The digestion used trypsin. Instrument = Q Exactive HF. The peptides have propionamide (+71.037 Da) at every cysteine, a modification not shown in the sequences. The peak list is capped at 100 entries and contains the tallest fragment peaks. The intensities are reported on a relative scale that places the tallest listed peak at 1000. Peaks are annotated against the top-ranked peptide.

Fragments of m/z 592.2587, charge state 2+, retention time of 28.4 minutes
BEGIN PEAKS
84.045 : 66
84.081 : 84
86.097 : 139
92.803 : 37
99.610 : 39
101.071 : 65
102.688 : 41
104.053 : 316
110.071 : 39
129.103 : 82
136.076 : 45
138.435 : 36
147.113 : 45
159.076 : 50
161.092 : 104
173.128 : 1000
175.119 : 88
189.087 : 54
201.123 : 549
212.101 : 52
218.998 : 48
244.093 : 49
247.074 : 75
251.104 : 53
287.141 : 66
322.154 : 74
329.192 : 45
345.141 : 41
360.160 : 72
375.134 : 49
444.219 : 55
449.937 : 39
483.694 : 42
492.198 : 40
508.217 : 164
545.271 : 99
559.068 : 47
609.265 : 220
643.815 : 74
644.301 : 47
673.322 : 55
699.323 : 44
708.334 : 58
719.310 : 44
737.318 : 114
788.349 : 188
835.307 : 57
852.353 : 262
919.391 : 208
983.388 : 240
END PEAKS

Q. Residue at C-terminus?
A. Arginine, R.

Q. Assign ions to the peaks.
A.
m/z 173.128: a2
m/z 201.123: b2
m/z 104.053: Imm-M
m/z 852.353: y7
m/z 983.388: y8
m/z 609.265: y5
m/z 919.391: y8-CH4SO
m/z 788.349: y7-CH4SO
m/z 508.217: y4
m/z 86.097: Imm-L/I
m/z 737.318: y6
m/z 545.271: y5-CH4SO
m/z 175.119: y1
m/z 247.074: MD internal
m/z 322.154: y2
m/z 360.160: y6-H2O++
m/z 84.045: Imm-E-H2O
m/z 101.071: Imm-Q
m/z 673.322: y6-CH4SO
m/z 444.219: y4-CH4SO
m/z 159.076: TG internal
m/z 375.134: MDQ internal
m/z 244.093: DQ internal
m/z 719.310: y6-H2O
m/z 345.141: DQT internal
m/z 492.198: y8++

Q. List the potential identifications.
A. SLMDQTGEM(ox)R
Assignment confidence: 99%

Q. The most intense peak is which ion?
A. The ion a2 accounts for m/z 173.128: the first 2 residues (SL), charge 1+, minus CO.

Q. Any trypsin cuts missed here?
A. No missed cleavages.